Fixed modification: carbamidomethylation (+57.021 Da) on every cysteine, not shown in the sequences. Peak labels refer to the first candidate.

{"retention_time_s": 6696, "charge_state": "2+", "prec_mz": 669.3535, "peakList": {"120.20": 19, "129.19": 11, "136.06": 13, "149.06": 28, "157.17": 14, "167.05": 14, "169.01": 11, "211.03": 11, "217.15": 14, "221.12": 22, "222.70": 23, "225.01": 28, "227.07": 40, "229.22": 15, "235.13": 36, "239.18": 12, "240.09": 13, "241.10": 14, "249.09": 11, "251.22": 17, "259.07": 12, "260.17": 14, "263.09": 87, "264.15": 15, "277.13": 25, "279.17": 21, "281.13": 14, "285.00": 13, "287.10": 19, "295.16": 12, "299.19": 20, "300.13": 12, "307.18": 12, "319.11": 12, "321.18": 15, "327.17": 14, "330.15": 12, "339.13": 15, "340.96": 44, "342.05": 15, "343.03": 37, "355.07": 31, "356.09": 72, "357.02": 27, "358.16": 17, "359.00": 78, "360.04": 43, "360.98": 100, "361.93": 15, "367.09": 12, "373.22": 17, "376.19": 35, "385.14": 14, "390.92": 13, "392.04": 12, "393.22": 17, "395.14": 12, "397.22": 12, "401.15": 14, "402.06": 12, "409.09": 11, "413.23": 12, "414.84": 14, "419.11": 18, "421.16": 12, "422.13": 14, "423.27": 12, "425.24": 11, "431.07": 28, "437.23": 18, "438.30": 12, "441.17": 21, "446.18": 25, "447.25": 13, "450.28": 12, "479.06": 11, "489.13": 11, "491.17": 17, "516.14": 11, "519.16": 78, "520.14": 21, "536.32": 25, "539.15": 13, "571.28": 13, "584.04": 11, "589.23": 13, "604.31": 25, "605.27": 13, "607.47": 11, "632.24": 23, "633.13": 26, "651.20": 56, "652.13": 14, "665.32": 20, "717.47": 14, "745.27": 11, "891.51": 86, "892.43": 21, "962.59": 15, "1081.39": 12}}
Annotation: 260.17 y2 +LK, 373.22 y3 +I, 536.32 y4 +Y, 665.32 y5 +E, 891.51 y7 +PE, 962.59 y8 +A, 263.09 b2 +FD, 376.19 b3 +L, 129.19 y1-H2O, 235.13 a2, 136.06 Imm-Y, 892.43 y7 iso1
Peptide matches: {"FDLAPEEYILK": 0.99}
Modified residues: none | Chemical formula: C64H96N12O19 | Mass error: +0.7 ppm | Share of listed intensity explained: 18% | Source protein: Aspartic proteinase (A0A3Q7F5Y3) | Protein positions: 475-485

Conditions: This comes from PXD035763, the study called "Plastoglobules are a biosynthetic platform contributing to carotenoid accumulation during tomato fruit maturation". The sample was prepared from Solanum lycopersicum. Experimental condition: strain: Micro-Tom; material: fruit plastoglobules. Digested with trypsin. The peptides were measured on Orbitrap Exploris 480. Fragments were measured at unit resolution, so match them within 0.5 m/z.